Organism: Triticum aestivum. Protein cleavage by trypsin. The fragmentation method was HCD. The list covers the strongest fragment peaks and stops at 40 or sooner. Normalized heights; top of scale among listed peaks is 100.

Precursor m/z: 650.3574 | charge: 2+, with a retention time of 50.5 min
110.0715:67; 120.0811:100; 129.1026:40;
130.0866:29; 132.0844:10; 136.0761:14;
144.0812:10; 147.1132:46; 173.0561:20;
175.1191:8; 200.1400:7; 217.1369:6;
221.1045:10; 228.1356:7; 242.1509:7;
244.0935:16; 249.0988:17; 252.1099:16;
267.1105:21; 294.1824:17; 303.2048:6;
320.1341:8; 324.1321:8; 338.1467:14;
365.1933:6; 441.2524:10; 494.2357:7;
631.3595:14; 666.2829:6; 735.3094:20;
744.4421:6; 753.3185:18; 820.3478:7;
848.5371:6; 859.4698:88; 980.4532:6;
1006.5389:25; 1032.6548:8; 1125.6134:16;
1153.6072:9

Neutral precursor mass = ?
The expression (m/z − 1.00728) × 2 evaluates to 1298.700 Da.

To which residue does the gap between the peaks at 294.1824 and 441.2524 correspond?
Difference 147.0700, in line with phenylalanine (F) (residue mass 147.0684).

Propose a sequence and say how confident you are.
VREVFIDFFK
Confidence: 99%

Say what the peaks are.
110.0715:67 ?; 120.0811:100 imm(F); 129.1026:40 y1-H2O;
130.0866:29 y1-NH3; 132.0844:10 ?; 136.0761:14 ?;
144.0812:10 ?; 147.1132:46 y1; 173.0561:20 ?;
175.1191:8 ?; 200.1400:7 ?; 217.1369:6 ?;
221.1045:10 ?; 228.1356:7 ?; 242.1509:7 ?;
244.0935:16 ?; 249.0988:17 ?; 252.1099:16 ?;
267.1105:21 ?; 294.1824:17 y2; 303.2048:6 ?;
320.1341:8 ?; 324.1321:8 ?; 338.1467:14 ?;
365.1933:6 ?; 441.2524:10 y3; 494.2357:7 ?;
631.3595:14 b5; 666.2829:6 ?; 735.3094:20 ?;
744.4421:6 b6; 753.3185:18 ?; 820.3478:7 ?;
848.5371:6 ?; 859.4698:88 b7; 980.4532:6 ?;
1006.5389:25 b8; 1032.6548:8 ?; 1125.6134:16 a9;
1153.6072:9 b9

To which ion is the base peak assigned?
m/z 120.0811, ion imm(F), the immonium ion of phenylalanine.

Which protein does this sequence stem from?
Alanine--tRNA ligase (CFC21_057346, A0A9R1GJJ4), residues 62 to 71; the same sequence is also encoded elsewhere (other genes: 3).

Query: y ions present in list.
y1, y2 and y3.

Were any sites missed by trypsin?
Count: 1. Location: after R2.